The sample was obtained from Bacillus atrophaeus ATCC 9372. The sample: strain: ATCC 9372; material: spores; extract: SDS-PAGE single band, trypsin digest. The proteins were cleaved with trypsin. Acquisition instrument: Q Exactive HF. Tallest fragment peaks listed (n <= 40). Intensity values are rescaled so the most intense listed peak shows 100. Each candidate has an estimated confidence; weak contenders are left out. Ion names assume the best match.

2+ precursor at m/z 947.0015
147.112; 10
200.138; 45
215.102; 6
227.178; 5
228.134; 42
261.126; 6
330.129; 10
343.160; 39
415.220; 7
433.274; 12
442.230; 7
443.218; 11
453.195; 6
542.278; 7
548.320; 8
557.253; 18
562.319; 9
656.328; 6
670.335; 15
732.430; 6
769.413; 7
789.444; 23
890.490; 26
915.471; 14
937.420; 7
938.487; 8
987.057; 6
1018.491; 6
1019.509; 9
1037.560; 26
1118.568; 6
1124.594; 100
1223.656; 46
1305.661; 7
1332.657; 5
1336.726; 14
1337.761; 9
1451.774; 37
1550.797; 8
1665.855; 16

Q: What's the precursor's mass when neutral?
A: With 1.00728 as the proton mass, (m/z − 1.00728) × 2 = 1891.988 Da.

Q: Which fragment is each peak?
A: y1 = 147.112, y4 = 433.274, y5 = 562.319, y7 = 732.430, y8 = 789.444, y9 = 890.490, y10 = 1037.560, y11 = 1124.594, y12 = 1223.656, y13 = 1336.726, y14 = 1451.774, y16 = 1665.855, b2 = 228.134, b3 = 343.160, b4 = 442.230, b5 = 557.253, b6 = 670.335, b7 = 769.413, a2 = 200.138, p-NH3++ = 938.487, int DV = 215.102, int DVD = 330.129, int DLVS = 415.220

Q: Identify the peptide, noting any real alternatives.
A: NIDVDLVSFTGGIETGKK
Conf.: very high
Also possible: none

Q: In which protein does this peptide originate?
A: Betaine-aldehyde dehydrogenase (BATR1942_13345, A0ABM5M0A5), residues 217 to 234.

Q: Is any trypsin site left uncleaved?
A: The missed-cleavage count is 1, with no cut after K17.